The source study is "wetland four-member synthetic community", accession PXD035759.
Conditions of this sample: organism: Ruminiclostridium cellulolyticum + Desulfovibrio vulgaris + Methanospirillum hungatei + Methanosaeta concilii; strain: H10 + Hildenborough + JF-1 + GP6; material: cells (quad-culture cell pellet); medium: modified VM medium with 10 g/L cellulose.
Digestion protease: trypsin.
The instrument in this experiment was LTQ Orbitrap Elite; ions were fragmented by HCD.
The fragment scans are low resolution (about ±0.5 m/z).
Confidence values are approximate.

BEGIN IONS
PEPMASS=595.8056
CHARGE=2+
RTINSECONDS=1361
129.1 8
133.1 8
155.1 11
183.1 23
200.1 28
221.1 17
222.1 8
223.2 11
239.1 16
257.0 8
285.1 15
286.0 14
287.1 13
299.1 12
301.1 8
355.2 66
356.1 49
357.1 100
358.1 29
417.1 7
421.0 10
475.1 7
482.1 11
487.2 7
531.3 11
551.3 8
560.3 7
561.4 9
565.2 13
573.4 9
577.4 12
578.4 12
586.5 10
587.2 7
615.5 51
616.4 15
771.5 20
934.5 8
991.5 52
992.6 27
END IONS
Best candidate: AQGYGVPLEEK (prob. 65%) / AQGYGVPIEEK (prob. 35%)
Leucine and isoleucine cannot be told apart here.
Annotation (top candidate):
- 129.1: y_1-H2O
- 183.1: b_2-NH3
- 200.1: b_2
- 239.1: b_3-H2O
- 257.0: b_3
- 487.2: y_9-H2O(2+)
- 560.3: y_10(2+)
- 615.5: y_5
- 616.4: y_5+i
- 771.5: y_7
- 934.5: y_8
- 991.5: y_9
- 992.6: y_9+i